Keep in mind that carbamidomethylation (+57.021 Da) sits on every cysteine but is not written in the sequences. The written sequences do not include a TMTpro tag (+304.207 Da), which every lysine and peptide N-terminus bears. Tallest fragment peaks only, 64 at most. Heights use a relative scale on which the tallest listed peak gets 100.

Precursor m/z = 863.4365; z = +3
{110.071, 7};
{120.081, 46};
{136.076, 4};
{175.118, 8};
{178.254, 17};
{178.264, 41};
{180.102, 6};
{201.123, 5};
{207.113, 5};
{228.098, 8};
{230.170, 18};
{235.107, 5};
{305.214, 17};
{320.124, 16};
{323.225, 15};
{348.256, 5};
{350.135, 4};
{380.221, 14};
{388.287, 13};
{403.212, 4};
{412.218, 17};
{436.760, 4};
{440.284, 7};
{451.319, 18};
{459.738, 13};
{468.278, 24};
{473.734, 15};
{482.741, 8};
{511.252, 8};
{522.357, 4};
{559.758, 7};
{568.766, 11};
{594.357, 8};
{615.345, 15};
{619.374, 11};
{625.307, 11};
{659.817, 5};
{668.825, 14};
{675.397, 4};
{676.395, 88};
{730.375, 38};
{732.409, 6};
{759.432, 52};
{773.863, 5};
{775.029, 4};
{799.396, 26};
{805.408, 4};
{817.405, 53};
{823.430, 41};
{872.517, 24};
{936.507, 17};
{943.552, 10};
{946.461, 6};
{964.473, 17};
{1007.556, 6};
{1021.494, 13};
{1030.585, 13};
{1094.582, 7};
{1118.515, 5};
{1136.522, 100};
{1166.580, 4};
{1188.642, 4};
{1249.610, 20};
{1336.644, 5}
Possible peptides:
- YFDSFGDLSSASAIM(ox)GN(-nh3)AK: favoured, 75%
Neutral mass: 2587.288 Da
Annotated peaks: 120.081 -> imm. F, 136.076 -> imm. Y, 201.123 -> internal-LS, 207.113 -> internal-SF-CO, 235.107 -> internal-SF, 305.214 -> tag ion, 320.124 -> internal-FGD, 350.135 -> internal-FDS, 380.221 -> y5-CH4SO^2+, 412.218 -> y5^2+, 440.284 -> a1, 451.319 -> y1, 468.278 -> b1, 522.357 -> y2, 615.345 -> b2, 619.374 -> y3, 676.395 -> y4, 730.375 -> b3, 759.432 -> y5-CH4SO, 799.396 -> b4-H2O, 817.405 -> b4, 823.430 -> y5, 872.517 -> y6-CH4SO, 936.507 -> y6, 943.552 -> y7-CH4SO, 946.461 -> b5-H2O, 964.473 -> b5, 1007.556 -> y7, 1021.494 -> b6, 1030.585 -> y8-CH4SO, 1094.582 -> y8, 1118.515 -> b7-H2O, 1136.522 -> b7, 1249.610 -> b8, 1336.644 -> b9

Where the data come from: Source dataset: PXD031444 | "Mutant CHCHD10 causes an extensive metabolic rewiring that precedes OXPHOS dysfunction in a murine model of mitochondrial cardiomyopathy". This sample is of Mus musculus origin. Sample conditions: material: heart. Peptides were generated by digestion with trypsin. Mass spectrometer: Orbitrap Fusion Lumos. Fragmentation method: HCD.